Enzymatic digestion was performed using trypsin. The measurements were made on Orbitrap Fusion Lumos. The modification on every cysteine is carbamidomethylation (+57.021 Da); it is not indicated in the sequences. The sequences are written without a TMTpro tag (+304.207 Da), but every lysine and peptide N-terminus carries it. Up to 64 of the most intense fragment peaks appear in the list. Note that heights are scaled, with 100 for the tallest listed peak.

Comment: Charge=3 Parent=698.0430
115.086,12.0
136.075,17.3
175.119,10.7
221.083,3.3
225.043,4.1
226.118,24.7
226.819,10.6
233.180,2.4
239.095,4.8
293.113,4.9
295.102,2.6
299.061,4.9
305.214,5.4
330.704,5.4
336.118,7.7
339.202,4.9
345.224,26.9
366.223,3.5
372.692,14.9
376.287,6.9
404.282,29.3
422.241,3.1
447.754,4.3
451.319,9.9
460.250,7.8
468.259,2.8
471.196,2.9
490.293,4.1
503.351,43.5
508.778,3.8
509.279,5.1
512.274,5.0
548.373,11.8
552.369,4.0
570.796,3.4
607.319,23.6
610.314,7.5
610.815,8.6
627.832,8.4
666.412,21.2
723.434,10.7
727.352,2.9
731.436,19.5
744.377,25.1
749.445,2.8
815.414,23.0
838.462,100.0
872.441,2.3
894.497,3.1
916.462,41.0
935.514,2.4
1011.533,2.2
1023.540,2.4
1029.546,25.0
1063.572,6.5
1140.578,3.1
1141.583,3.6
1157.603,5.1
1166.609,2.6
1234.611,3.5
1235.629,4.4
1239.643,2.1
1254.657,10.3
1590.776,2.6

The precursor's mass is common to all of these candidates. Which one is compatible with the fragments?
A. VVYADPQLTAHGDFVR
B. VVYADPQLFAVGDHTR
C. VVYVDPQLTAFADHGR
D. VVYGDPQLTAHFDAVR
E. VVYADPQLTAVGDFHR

VVYGDPQLTAHFDAVR, listed as D. Matched b and y ion counts: 4 for A, 4 for B, 4 for C, 19 for D and 4 for E.

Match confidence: 99%
Ion assignments: 136.075 -> imm Y; 175.119 -> y1; 226.118 -> int. PQ; 305.214 -> tag ion; 336.118 -> int. YGD; 339.202 -> int. PQL; 345.224 -> y3; 372.692 -> y6^2+; 376.287 -> a1; 404.282 -> b1; 460.250 -> y4; 471.196 -> int. AHFD; 503.351 -> b2; 570.796 -> y10-NH3^2+; 607.319 -> y5; 627.832 -> y11^2+; 666.412 -> b3; 723.434 -> b4; 727.352 -> y6-NH3; 744.377 -> y6; 815.414 -> y7; 838.462 -> b5; 916.462 -> y8; 935.514 -> b6; 1011.533 -> y9-H2O; 1029.546 -> y9; 1063.572 -> b7; 1140.578 -> y10-NH3; 1141.583 -> y10-NH3 isotope; 1157.603 -> y10; 1254.657 -> y11